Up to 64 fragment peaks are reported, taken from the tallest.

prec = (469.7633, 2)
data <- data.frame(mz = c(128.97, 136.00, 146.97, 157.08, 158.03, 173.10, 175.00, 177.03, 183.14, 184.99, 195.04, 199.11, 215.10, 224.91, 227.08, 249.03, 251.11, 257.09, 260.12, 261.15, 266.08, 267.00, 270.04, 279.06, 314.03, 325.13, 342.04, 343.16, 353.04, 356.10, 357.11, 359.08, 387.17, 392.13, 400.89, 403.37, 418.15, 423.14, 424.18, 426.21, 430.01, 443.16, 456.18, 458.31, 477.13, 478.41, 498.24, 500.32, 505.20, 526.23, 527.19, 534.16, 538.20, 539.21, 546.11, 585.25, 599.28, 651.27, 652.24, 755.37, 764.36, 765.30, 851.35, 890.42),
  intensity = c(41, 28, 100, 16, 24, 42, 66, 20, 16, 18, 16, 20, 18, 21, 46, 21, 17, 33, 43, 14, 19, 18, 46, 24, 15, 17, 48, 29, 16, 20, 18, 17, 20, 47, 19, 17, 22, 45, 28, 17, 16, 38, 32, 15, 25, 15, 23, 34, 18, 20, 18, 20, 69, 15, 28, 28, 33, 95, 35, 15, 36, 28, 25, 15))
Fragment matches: 423.14 = y3 +YIK | 538.20 = y4 +D | 651.27 = y5 +L | 764.36 = y6 +L | 851.35 = y7 +S | 426.21 = y7++ | 175.00 = b2 +SS | 128.97 = y1-H2O | 157.08 = b2-H2O | 498.24 = b5-H2O | 146.97 = a2 or y1 | 260.12 = y2 or a3 | 270.04 = b3-H2O or y4++ | 136.00 = Y immonium | 539.21 = y4 13C | 652.24 = y5 13C
Best match: SSLLDYIK
Est. probability: 0.99
Molecular formula: C43H71N9O14
Explained intensity: 39%
Source protein: ORC1/DEAH AAA+ ATPase domain-containing protein (Tery_1782, Q114N3)
Taxon: Trichodesmium erythraeum
Neutral mass: 937.512 Da

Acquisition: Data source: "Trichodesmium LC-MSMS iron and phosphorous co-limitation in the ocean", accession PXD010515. In terms of species, the sample is from Trichodesmium erythraeum IMS101. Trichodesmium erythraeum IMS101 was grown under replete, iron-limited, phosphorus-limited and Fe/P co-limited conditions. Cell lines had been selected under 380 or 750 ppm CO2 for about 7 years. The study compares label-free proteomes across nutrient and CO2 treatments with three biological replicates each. Sample conditions: strain: IMS101. Protein cleavage by trypsin. Instrument used: Orbitrap Fusion. Expect fragment mass errors of up to 0.5 m/z.